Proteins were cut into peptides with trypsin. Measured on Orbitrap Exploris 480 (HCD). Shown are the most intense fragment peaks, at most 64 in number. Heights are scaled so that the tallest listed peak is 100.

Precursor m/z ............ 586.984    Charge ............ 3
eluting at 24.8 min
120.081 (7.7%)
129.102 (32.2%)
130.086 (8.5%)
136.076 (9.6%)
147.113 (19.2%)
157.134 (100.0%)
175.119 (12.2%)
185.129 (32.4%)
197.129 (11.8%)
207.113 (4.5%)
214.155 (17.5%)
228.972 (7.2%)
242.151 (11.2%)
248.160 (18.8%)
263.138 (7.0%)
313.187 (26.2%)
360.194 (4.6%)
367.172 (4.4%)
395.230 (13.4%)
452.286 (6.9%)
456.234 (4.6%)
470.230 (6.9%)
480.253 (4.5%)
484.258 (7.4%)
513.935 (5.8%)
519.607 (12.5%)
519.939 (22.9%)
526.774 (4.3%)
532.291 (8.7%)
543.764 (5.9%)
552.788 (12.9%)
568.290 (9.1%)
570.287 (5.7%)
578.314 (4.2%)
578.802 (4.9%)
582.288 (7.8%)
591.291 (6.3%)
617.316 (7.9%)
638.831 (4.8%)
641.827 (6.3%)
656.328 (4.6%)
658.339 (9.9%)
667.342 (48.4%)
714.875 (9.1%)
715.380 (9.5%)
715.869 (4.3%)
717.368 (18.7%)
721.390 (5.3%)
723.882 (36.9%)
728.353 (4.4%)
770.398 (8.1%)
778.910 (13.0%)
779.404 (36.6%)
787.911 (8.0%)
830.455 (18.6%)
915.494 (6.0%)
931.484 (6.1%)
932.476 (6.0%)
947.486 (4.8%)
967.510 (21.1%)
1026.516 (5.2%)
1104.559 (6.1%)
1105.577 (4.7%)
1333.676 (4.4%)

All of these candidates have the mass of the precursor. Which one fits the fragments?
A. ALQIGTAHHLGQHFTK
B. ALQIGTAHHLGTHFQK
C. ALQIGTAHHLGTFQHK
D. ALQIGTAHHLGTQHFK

Answer: A

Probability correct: 99%
Interpreted peaks:
120.081  F immonium
129.102  y1-H2O+
130.086  y1-NH3+
147.113  y1+
157.134  a2+
185.129  b2+
214.155  internal LQ-CO
242.151  internal LQ
248.160  y2+
313.187  b3+
367.172  internal GTAH
395.230  y3+
484.258  y8++
532.291  y4+
552.788  y9++
638.831  y11++
658.339  y12-H2O++
667.342  y12++
714.875  y13-H2O++
715.380  y13-H2O++ isotope
717.368  y6+
723.882  y13++
778.910  y14-H2O++
779.404  y14-NH3++
787.911  y14++
830.455  y7+
967.510  y8+
1104.559  y9+
1333.676  y12+